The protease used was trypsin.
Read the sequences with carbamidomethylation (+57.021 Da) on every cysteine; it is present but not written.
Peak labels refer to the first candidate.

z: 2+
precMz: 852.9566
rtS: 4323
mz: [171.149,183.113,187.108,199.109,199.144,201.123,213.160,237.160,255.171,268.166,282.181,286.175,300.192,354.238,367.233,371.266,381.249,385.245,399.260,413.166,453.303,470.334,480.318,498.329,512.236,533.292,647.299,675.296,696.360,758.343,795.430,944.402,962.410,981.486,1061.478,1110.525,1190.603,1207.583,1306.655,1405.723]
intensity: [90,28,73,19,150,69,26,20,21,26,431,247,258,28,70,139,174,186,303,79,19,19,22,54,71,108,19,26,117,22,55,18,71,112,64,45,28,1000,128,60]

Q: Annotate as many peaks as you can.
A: 533.292 is y5; 696.360 is y6; 795.430 is y7; 981.486 is y9; 1110.525 is y10; 1207.583 is y11; 1306.655 is y12; 1405.723 is y13; 201.123 is b2; 300.192 is b3; 399.260 is b4; 498.329 is b5; 183.113 is b2-H2O; 282.181 is b3-H2O; 381.249 is b4-H2O; 480.318 is b5-H2O; 371.266 is a4; 470.334 is a5; 171.149 is int. VV-CO; 187.108 is int. SV; 199.144 is int. VV; 268.166 is int. SVV-H2O; 286.175 is int. SVV; 385.245 is int. SVVV; 413.166 is int. PEGE; 512.236 is int. PEGEV; 675.296 is int. PEGEVY

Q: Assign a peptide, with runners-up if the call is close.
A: ISVVVPEGEVYTGEVK (99%)

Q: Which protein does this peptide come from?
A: ATP synthase epsilon chain (atpC, P56084, Helicobacter pylori), residues 6 to 21.

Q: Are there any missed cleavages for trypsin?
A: Count: 0.

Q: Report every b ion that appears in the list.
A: b2, b3, b4 and b5.